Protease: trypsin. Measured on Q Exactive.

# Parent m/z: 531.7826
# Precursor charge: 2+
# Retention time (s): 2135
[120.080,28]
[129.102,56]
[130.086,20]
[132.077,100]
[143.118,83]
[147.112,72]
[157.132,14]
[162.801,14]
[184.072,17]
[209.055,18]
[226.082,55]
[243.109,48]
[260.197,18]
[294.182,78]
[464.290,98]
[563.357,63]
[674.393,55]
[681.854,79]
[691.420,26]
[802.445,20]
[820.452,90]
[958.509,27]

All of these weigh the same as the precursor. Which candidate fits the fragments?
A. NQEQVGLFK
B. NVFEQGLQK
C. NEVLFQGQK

Pick A, NQEQVGLFK. In terms of matched b and y ions, the counts are 7 for A, 1 for B and 1 for C.

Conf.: 99%
Fragment matches:
147.11 y1
294.18 y2
464.29 y4
563.36 y5
691.42 y6
820.45 y7
243.11 b2
129.10 y1-18
130.09 y1-17
674.39 y6-17
802.45 y7-18
226.08 b2-17
120.08 imm(F)